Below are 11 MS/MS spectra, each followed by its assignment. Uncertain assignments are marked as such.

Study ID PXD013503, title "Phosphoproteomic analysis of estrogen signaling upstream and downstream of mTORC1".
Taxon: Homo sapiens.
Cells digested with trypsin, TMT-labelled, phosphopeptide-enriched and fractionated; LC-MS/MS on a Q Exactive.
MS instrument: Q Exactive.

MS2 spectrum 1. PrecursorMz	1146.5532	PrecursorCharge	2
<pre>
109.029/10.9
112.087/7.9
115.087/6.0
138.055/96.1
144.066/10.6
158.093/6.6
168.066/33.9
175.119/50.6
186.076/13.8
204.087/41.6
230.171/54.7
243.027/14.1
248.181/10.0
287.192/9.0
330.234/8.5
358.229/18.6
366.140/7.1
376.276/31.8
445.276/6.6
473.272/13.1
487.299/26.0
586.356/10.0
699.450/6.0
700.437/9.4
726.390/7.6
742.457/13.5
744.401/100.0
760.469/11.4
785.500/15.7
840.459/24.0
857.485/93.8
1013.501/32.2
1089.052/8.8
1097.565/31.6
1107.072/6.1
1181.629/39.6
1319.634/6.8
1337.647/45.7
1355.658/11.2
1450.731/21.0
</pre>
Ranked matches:
* (tmt)-GWLRDPSAS(ph)PGDAGEQAIR, probability 75%
* (tmt)-GWLRDPS(ph)ASPGDAGEQAIR, probability 25%
The peaks do not settle the modification site.
Species: Homo sapiens
Peak labels for the leading candidate:
- y7, 744.401
- b5, 857.485
- intact tag, 230.171
- y1, 175.119
- y14-H3PO4, 1337.647
- b9-H3PO4, 1181.629
- y10, 1013.501
- prec-H3PO4 2+, 1097.565
- y4, 487.299
- b5-NH3, 840.459
- b12-H3PO4, 1450.731
- b4, 742.457
- b2, 473.272
- b3, 586.356
- b1, 287.192
- imm(R-NH3), 112.087
- y7-H2O, 726.390
- y1-NH3, 158.093
- a2, 445.276

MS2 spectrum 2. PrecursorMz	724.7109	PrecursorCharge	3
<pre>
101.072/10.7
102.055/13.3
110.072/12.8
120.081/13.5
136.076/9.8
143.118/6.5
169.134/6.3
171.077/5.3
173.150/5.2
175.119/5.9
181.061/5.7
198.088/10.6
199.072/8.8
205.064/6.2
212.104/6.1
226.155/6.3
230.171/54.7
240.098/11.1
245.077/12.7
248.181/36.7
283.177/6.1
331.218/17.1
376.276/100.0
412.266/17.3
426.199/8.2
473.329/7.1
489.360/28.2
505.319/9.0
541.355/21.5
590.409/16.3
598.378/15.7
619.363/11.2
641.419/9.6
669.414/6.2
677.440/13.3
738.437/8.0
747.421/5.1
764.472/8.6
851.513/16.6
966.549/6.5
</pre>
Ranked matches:
* (tmt)-TPLGAS(ph)LDEQSSSTLK(tmt), probability 95%
Modifications: a TMT 6/10/11-plex tag on the N-terminus, phosphorylation on S6 and a TMT 6/10/11-plex tag on K16
Share of listed intensity explained: 62%
Species: Homo sapiens
Peak labels:
- y1, 376.276
- intact tag, 230.171
- y2, 489.360
- b3, 541.355
- b1, 331.218
- y6, 851.513
- y3, 590.409
- b4, 598.378
- imm(E), 102.055
- y4, 677.440
- internal DE, 245.077
- imm(Q), 101.072
- a5, 641.419
- y5, 764.472
- b6-H3PO4, 738.437
- b8-H3PO4, 966.549
- b5, 669.414

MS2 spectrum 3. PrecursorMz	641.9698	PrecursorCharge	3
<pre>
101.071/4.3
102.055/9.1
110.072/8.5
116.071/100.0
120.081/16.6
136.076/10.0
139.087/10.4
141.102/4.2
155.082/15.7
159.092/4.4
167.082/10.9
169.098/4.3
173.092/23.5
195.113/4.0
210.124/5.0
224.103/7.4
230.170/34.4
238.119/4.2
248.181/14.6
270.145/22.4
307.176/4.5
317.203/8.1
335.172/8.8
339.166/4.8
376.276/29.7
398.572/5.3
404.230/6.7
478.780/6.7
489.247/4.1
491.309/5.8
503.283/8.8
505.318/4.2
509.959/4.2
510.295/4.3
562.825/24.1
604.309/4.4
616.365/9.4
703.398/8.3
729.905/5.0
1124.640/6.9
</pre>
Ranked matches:
* (tmt)-SWLSPRVS(ph)PPAS(ph)PGP, probability 98%
Modifications: a TMT 6/10/11-plex tag on the N-terminus, phosphorylation on S8 and phosphorylation on S12
Share of listed intensity explained: 62%
Species: Homo sapiens
Peak labels:
- y1, 116.071
- intact tag, 230.170
- b8-H3PO4 2+, 562.825
- y2, 173.092
- y3, 270.145
- y2-H2O, 155.082
- b3, 616.365
- b2, 503.283
- b4, 703.398
- b1, 317.203
- b8-H3PO4, 1124.640
- b6 2+, 478.780
- y4-H3PO4, 339.166
- imm(W), 159.092
- y7-H3PO4, 604.309
- internal PA, 169.098
- internal PA-CO, 141.102
- internal PP, 195.113

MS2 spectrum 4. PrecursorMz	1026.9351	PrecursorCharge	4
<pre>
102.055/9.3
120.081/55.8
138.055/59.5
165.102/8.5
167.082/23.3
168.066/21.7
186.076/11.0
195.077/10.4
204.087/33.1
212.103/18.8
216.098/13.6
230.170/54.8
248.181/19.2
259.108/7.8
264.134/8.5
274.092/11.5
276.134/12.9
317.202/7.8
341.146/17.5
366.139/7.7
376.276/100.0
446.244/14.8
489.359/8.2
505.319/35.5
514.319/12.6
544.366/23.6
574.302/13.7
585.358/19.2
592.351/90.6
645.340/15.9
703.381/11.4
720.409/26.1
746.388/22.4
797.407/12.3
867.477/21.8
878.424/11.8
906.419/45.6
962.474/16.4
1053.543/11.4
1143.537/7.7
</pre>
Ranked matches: unidentified

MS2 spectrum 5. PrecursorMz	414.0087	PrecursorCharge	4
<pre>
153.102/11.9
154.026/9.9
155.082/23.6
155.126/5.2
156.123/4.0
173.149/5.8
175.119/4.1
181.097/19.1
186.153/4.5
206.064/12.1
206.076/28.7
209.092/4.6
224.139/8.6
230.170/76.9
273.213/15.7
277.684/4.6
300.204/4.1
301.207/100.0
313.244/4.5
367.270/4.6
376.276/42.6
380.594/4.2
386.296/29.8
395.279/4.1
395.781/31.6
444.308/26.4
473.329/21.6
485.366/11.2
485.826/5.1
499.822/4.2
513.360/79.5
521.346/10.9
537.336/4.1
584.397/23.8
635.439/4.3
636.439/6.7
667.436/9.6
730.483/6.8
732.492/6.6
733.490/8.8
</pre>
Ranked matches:
* (tmt)-ALVAT(ph)PGK(tmt)K(tmt) with an M+1 precursor, probability 99%
Modifications: a TMT 6/10/11-plex tag on the N-terminus, phosphorylation on T5, a TMT 6/10/11-plex tag on K8 and a TMT 6/10/11-plex tag on K9
Share of listed intensity explained: 71%
Species: Homo sapiens
Peak labels:
- b1, 301.207
- b3, 513.360
- intact tag, 230.170
- y1, 376.276
- y3 2+, 395.781
- a2, 386.296
- y4 2+, 444.308
- b4, 584.397
- internal PG, 155.082
- a1, 273.213
- a3, 485.366
- y6-H3PO4 2+, 521.346
- b5-H3PO4, 667.436
- y5-H3PO4 2+, 485.826
- y2 2+, 367.270

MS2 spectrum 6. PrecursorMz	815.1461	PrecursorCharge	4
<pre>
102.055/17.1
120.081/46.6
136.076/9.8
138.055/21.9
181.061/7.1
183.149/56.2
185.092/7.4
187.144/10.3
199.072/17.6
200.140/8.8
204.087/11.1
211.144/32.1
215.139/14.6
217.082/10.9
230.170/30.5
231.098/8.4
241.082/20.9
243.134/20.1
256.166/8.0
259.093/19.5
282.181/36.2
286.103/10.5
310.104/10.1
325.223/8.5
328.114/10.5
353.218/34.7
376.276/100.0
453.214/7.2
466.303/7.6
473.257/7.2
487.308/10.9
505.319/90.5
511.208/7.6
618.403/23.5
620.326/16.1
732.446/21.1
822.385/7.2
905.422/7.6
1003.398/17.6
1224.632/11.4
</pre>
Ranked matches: unknown

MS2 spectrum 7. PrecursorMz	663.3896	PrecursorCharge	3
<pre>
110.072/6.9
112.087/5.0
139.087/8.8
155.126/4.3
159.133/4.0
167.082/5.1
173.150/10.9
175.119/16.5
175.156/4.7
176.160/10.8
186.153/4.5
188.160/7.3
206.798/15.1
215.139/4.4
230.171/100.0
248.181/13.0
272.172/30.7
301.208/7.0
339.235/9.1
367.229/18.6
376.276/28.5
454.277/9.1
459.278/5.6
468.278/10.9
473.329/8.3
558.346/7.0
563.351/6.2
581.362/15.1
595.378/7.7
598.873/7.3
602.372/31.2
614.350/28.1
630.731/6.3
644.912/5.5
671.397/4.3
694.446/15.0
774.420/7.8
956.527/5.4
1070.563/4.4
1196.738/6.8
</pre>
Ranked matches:
* (tmt)-HTIIPAK(tmt)S(ph)PEK(tmt), probability 99%
Modifications: a TMT 6/10/11-plex tag on the N-terminus, a TMT 6/10/11-plex tag on K7, phosphorylation on S8 and a TMT 6/10/11-plex tag on K11
Share of listed intensity explained: 54%
Species: Homo sapiens
Peak labels:
- intact tag, 230.171
- y3, 602.372
- y1, 376.276
- b1, 367.229
- b3, 581.362
- b4, 694.446
- b2, 468.278
- a1, 339.235
- y7-H3PO4 2+, 598.873
- imm(H), 110.072
- y7-H3PO4, 1196.738
- prec-H3PO4 3+, 630.731
- b3-H2O, 563.351
- b8-H3PO4 2+, 644.912
- y4-H3PO4, 671.397

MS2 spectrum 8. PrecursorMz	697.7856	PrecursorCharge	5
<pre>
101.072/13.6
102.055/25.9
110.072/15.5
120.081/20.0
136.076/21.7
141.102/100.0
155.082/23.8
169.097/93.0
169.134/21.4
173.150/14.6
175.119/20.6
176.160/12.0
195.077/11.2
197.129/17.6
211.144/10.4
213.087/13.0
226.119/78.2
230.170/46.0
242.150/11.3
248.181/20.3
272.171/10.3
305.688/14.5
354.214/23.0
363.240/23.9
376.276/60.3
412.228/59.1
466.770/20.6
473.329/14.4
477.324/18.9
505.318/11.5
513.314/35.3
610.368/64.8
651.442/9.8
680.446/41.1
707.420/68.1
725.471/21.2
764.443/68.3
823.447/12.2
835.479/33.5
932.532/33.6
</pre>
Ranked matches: unassigned

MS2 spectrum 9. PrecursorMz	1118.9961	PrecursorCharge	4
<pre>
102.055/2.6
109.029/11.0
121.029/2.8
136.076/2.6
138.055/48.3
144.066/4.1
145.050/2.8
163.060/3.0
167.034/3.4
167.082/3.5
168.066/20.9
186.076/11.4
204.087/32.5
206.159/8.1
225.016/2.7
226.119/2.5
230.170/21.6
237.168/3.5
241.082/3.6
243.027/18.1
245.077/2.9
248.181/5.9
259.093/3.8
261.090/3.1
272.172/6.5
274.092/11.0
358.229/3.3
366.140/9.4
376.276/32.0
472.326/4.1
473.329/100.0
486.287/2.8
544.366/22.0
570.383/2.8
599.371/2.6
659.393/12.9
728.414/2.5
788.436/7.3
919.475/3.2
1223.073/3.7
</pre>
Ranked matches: no confident match

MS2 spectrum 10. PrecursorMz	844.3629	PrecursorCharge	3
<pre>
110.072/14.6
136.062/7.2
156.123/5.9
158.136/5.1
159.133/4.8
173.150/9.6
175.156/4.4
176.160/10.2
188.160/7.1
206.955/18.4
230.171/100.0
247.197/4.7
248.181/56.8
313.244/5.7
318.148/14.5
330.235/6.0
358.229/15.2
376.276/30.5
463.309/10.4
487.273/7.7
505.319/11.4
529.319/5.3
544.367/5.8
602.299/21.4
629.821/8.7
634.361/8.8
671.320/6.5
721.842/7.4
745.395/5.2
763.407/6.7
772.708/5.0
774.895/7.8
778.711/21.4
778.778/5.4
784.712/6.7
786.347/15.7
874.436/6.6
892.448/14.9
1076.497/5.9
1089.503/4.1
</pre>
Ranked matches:
* (tmt)-QEDS(ph)DK(tmt)DS(ph)DEEEEK(tmt) with an M+1 precursor, probability 99%
Modifications: a TMT 6/10/11-plex tag on the N-terminus, phosphorylation on S4, a TMT 6/10/11-plex tag on K6, phosphorylation on S8 and a TMT 6/10/11-plex tag on K14
Share of listed intensity explained: 54%
Species: Homo sapiens
Peak labels:
- intact tag, 230.171
- y1, 376.276
- b3, 602.299
- b5-H3PO4, 786.347
- b1, 358.229
- y5, 892.448
- y2, 505.319
- y3, 634.361
- b7-H3PO4 2+, 629.821
- y9-H3PO4 2+, 774.895
- b2, 487.273
- y4, 763.407
- y5-H2O, 874.436
- b4-H3PO4, 671.320
- a1, 330.235
- y7-H3PO4, 1076.497
- y4-H2O, 745.395

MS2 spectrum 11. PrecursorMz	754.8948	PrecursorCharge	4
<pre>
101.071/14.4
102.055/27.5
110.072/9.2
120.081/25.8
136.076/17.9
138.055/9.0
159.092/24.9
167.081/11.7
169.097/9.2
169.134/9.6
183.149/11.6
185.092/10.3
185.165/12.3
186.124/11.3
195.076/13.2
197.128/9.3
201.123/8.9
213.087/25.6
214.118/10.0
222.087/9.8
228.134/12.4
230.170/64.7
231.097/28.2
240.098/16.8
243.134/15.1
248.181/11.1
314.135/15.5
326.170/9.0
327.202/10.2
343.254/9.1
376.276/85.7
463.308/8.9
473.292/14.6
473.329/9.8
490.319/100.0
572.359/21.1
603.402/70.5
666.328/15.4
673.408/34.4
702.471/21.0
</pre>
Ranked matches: not identified